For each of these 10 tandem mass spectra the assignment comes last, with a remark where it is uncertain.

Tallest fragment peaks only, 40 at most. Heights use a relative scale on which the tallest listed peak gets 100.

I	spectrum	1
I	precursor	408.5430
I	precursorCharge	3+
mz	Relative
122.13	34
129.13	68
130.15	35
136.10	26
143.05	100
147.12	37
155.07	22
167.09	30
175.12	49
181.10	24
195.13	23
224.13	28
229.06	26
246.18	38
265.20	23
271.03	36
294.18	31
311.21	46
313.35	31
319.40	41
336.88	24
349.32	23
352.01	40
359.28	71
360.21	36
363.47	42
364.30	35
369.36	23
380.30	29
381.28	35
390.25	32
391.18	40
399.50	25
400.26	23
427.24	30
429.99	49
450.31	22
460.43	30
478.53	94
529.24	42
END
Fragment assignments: 143.05: a2, 175.12: y1, 229.06: y2-NH3, 246.18: y2, 265.20: y5-H3PO4^2, 359.28: y3, 369.36: y6-H2O^2, 450.31: y8^2, 460.43: y4
Best candidate: GLPGSGKS(+79.97)TLAR (confidence 0.70); or GLPGS(+79.97)GKSTLAR (confidence 0.20); or GLPGSGKST(+79.97)LAR (confidence 0.05)
These differ only in where the modification sits.

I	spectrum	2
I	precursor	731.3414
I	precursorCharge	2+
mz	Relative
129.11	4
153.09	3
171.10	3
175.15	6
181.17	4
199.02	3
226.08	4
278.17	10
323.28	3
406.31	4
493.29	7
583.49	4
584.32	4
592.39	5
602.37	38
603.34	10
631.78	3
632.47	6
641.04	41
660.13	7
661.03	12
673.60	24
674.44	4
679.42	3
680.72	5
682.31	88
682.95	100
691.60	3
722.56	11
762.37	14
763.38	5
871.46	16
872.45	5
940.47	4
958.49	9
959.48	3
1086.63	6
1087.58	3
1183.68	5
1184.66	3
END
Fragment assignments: 175.15: y1, 181.17: b2-H3PO4, 278.17: b3-H3PO4, 406.31: b4-H3PO4, 493.29: b5-H3PO4, 583.49: y11-H2O^2, 592.39: y11^2, 602.37: y5, 603.34: y5 13C, 641.04: y12^2, 682.31: parent-H3PO4^2, 722.56: parent-H2O^2, 762.37: b8-H3PO4, 763.38: b8-H3PO4 13C, 871.46: y8, 872.45: y8 13C, 958.49: y9, 959.48: y9 13C, 1086.63: y10, 1087.58: y10 13C, 1183.68: y11, 1184.66: y11 13C
Best candidate: T(+79.97)PPKSPGDPSKDR (confidence 0.98)

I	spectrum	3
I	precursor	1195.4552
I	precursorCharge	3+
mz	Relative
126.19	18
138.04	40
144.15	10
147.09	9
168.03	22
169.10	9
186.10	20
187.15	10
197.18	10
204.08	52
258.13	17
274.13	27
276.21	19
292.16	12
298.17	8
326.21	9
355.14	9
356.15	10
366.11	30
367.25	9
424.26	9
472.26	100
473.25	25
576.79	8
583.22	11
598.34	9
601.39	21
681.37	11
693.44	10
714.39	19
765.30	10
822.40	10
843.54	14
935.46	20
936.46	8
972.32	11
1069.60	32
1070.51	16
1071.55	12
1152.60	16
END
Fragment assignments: none made
Best candidate: unidentified

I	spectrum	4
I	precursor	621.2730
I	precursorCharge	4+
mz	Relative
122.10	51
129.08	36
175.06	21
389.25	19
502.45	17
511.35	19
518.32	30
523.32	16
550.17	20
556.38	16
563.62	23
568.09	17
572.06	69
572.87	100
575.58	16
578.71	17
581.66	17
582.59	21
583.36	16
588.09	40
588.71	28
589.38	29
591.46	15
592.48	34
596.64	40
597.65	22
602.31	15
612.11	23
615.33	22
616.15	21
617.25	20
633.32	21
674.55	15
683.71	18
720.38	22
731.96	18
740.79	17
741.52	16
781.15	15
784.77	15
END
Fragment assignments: none made
Best candidate: not identified

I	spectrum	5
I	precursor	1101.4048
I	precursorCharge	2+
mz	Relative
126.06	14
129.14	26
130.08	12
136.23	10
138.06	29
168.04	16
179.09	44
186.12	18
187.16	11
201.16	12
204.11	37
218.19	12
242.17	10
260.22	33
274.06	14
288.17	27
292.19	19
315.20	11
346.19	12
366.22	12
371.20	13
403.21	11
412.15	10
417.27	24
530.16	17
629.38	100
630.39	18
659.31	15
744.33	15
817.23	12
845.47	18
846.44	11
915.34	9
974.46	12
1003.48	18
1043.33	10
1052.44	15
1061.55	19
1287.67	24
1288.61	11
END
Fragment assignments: 129.14: y1-H2O, 201.16: y2-NH3, 218.19: y2, 260.22: a2, 288.17: b2, 346.19: y3, 403.21: b3, 417.27: y4, 629.38: y6, 630.39: y6 13C, 744.33: y7, 817.23: b7-H3PO4, 845.47: y8, 846.44: y8 13C, 915.34: b7, 974.46: y9, 1043.33: b9-H3PO4, 1052.44: parent-H3PO4^2, 1061.55: y10, 1287.67: y12, 1288.61: y12 13C
Best candidate: TWDDDS(+79.97)DPESETDPDAQAK (confidence 0.98)

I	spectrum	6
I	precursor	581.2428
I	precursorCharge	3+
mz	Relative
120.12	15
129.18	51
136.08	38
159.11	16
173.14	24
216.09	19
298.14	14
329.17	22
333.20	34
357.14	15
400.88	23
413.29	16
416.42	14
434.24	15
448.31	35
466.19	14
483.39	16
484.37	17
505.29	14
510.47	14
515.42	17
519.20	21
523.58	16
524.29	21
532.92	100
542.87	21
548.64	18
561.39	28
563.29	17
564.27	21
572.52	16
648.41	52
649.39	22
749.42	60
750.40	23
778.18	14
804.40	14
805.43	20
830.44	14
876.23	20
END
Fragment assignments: none made
Best candidate: no reliable match

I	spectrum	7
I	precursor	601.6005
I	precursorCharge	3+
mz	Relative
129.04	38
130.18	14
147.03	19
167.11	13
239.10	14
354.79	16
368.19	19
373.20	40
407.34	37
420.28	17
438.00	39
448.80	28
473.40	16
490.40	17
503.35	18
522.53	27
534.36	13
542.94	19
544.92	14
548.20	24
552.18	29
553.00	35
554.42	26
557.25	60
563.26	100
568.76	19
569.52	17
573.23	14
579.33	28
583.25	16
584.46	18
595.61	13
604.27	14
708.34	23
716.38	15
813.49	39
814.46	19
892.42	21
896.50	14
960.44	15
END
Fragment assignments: 129.04: y1-H2O, 147.03: y1, 239.10: b2, 354.79: b6^2, 368.19: b3, 373.20: y3, 407.34: y7^2, 448.80: y8-H3PO4^2, 548.20: y9^2, 579.33: b5, 595.61: parent-H2O^3, 708.34: b6, 716.38: y6, 813.49: y7, 814.46: y7 13C, 892.42: b8-H3PO4, 896.50: y8-H3PO4
Best candidate: HTEPNETT(+79.97)PLTEPEK (confidence 0.85); or HTEPNET(+79.97)TPLTEPEK (confidence 0.15)
These differ only in where the modification sits.

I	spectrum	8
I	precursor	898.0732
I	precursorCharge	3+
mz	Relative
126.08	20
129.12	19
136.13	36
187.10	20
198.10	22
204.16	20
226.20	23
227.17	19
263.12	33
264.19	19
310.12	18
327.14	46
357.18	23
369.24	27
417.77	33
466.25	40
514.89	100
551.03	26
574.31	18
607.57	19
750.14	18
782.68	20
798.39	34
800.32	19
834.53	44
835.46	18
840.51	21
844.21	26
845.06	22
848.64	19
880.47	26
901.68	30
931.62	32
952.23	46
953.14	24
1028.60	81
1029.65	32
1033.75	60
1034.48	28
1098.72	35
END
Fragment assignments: none made
Best candidate: not identified

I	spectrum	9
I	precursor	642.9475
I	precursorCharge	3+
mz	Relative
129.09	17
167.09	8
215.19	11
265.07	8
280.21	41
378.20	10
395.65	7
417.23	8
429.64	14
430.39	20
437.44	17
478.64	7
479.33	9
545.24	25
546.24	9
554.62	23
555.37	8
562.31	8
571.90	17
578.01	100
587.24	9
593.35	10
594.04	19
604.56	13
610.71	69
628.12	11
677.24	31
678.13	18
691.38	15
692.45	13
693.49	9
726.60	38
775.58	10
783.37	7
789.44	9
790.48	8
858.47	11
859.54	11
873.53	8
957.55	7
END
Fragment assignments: 129.09: y1-H2O, 167.09: b2-H3PO4, 265.07: b2, 280.21: b3-H3PO4, 378.20: b3, 429.64: b8-H3PO4^2, 437.44: y8-H3PO4^2, 545.24: y5-NH3 or y10-H3PO4^2, 593.35: y11-H3PO4^2, 594.04: y10^2, 610.71: parent-H3PO4^3, 677.24: y12-H3PO4^2, 691.38: y6, 775.58: y13^2, 783.37: y14-H3PO4^2, 858.47: b8-H3PO4, 873.53: y8-H3PO4
Best candidate: S(+79.97)PLVS(+79.97)PSKS(+79.97)LEEGTKK (confidence 0.85); or S(+79.97)PLVS(+79.97)PS(+79.97)KSLEEGTKK (confidence 0.10)
These differ only in where the modification sits.

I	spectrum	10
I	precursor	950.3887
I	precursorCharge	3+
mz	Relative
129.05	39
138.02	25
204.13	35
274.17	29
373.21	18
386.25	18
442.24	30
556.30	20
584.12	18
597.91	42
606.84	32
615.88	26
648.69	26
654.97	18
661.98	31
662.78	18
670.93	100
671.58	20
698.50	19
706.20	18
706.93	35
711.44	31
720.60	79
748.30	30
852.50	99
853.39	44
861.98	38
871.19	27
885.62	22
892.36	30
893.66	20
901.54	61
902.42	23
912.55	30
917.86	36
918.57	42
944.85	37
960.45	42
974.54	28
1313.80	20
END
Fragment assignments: none made
Best candidate: not identified

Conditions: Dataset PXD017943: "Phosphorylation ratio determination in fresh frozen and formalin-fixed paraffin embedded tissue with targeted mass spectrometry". Sampled organism(s): Homo sapiens. Instrument | Orbitrap Fusion Lumos. Fragment masses are of low resolution, good to about 0.5 m/z.